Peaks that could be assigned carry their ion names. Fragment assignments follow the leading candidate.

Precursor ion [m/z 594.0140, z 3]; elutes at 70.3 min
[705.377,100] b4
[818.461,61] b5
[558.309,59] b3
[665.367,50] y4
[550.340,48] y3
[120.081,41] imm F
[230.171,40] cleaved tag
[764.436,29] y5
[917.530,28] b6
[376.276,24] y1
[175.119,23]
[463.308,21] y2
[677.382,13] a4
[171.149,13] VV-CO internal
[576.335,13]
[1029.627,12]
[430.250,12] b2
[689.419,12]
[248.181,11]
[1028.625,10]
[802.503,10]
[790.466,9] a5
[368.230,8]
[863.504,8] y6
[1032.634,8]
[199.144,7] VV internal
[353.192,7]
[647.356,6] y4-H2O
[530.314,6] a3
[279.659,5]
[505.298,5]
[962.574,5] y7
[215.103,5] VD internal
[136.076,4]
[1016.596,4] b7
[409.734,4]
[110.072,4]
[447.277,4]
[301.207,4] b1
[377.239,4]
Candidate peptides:
1) (+229.16)-AEQFIVVVDSSK(+229.16) 99%
Modifications: a TMT 6/10/11-plex tag on the N-terminus and a TMT 6/10/11-plex tag on K12 | Molecular formula: C75[13C]8H136N16[15N]2O24 | Monoisotopic mass: 1779.0184 Da

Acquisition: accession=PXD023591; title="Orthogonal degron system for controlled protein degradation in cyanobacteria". The biological material was derived from Synechococcus elongatus PCC 7942 = FACHB-805. Sample conditions: strain: PCC 7942; method: TMT labelling, nanoLC-MS/MS Q Exactive HF-X, HCD DDA; mixed conditions: uninduced, 2 h induced, 4 h induced degron system (3 replicates each). Proteins were proteolysed with trypsin.